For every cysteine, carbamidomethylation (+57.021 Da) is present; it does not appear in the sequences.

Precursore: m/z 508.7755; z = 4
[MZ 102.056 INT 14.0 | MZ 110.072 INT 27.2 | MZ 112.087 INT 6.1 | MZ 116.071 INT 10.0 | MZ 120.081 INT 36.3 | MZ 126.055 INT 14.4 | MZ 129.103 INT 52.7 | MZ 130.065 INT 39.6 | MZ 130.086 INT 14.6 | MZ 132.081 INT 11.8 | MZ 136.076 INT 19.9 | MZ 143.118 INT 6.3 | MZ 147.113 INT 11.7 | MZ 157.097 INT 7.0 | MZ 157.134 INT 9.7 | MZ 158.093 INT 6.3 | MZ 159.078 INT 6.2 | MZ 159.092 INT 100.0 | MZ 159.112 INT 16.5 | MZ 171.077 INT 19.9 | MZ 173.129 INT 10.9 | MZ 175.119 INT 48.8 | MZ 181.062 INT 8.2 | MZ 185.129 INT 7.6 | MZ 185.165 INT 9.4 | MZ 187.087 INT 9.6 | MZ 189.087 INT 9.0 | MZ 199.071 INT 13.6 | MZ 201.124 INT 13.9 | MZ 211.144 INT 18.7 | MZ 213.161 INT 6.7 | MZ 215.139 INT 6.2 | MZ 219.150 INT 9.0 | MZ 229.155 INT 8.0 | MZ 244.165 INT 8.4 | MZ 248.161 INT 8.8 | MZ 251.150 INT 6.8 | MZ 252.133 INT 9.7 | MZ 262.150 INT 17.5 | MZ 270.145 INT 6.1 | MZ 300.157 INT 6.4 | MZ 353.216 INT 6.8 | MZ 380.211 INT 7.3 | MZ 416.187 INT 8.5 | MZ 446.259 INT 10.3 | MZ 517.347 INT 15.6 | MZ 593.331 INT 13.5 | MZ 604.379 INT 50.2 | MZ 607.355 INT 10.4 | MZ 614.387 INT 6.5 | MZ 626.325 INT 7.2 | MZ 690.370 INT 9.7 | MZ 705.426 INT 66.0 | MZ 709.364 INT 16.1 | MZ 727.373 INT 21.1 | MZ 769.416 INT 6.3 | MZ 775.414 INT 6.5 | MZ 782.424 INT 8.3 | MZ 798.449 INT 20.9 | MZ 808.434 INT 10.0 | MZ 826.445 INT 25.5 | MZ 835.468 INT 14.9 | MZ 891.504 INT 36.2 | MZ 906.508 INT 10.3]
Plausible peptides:
#1 ESVGSDRPLTVWTSTLKR - 90%
Modifications: none | Molecular formula: C88H146N26O29 | Monoisotopic mass: 2031.0749 Da | Mass error: -1.0 ppm | Intensity explained: 37% | Taxon: Neurospora crassa | Neutral mass: 2031.073 Da
Ion assignments: y1 175.119; y4 517.347; y5 604.379; y6 705.426; y6^2 353.216; y7 891.504; y7^2 446.259; y1-NH3 158.093; b2-H2O 199.071; a1 102.056; a2 189.087; internal GSDR 416.187; imm(R-NH3) 112.087; imm(W) 159.092

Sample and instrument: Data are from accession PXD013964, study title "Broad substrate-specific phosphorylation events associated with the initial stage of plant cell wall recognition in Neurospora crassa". The sample was prepared from Neurospora crassa. Conditions of this sample: strain: FGSC 2489; genotype: wild type; medium: Vogel's salts, pre-grown on 2% sucrose; treatment: D-galacturonic acid + L-rhamnose; dose: 1 mM each; time: 2 minute. The digest was prepared with trypsin. The mass spectrometer used for acquisition was Q Exactive.